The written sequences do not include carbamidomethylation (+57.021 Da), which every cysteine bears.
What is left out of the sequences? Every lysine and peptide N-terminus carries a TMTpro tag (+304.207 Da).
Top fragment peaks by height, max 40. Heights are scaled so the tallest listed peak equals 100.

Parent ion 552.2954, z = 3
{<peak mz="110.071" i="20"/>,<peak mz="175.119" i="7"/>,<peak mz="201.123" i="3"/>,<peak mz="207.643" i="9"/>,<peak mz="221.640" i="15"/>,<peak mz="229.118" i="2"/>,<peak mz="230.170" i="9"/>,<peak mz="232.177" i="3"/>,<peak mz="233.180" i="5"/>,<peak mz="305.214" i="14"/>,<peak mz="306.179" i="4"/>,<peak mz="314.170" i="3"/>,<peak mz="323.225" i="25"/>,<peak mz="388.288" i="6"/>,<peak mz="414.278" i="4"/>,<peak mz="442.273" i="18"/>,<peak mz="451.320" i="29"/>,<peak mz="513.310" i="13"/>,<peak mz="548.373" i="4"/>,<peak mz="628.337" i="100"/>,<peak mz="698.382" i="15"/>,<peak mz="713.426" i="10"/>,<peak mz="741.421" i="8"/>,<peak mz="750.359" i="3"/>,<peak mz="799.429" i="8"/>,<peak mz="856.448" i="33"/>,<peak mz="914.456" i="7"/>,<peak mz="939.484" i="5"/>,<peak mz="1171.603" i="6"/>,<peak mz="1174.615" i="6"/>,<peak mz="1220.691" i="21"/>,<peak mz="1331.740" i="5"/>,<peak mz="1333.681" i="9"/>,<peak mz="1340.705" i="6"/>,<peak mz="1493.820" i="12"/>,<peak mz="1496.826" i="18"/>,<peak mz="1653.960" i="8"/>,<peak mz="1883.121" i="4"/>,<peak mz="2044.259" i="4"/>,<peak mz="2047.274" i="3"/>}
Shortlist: {"HADIDTSCK": "99%"}
Modifications: only the fixed ones; Formula: C57[13C]14H117N15[15N]4O23S; Calculated mass: 1653.8642 Da; Measured neutral mass: 1653.864 Da
Assignments:
110.07 → imm H
201.12 → int. DI-CO
221.64 → b1++
229.12 → int. DI
305.21 → intact tag
306.18 → y2++
414.28 → a1
442.27 → b1
451.32 → y1
513.31 → b2
628.34 → b3
698.38 → y3
713.43 → a4
741.42 → b4
799.43 → y4
856.45 → b5
914.46 → y5
939.48 → b6-H2O

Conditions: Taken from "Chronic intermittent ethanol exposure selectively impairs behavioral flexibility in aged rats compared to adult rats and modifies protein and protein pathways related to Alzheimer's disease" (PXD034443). The sample derives from Rattus norvegicus. Experimental condition: material: hippocampus; time: aged (70 weeks old at start); tmt mix: ethanol gavage and water gavage rats; fraction: 19. Proteins were subjected to digestion with trypsin. Measurements were performed with Q Exactive HF as the instrument.